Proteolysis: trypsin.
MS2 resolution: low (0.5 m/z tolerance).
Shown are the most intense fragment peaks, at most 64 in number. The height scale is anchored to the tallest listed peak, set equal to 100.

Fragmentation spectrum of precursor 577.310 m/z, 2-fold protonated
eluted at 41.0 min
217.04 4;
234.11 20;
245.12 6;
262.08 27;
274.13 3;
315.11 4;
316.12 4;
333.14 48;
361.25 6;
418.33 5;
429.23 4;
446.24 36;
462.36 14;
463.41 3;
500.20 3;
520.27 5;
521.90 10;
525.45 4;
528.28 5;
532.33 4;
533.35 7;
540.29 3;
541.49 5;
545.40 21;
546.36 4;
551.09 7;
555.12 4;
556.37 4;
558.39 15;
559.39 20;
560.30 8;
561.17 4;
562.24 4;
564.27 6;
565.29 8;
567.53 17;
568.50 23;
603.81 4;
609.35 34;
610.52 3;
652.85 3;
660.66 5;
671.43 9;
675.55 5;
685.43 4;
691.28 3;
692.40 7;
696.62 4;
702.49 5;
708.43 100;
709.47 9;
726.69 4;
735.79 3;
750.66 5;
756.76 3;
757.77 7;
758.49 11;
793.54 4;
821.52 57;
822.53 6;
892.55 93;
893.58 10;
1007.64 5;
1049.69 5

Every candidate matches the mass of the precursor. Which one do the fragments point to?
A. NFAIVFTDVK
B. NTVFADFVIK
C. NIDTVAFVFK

Answer: A (NFAIVFTDVK). Ion types: b and y; matched: 14 for A, 6 for B and 4 for C.

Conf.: high, 90%
Peak labels: 234.11 [a2], 245.12 [b2-NH3], 262.08 [b2], 315.11 [b3-H2O], 316.12 [b3-NH3], 333.14 [b3], 361.25 [y3], 418.33 [a4], 429.23 [b4-NH3], 446.24 [b4], 462.36 [y4], 463.41 [y4 M+1], 528.28 [b5-NH3], 545.40 [b5], 546.36 [b5 M+1], 568.50 [prec-H2O++], 609.35 [y5], 610.52 [y5 M+1], 692.40 [b6], 708.43 [y6], 709.47 [y6 M+1], 793.54 [b7], 821.52 [y7], 822.53 [y7 M+1], 892.55 [y8], 893.58 [y8 M+1], 1007.64 [b9]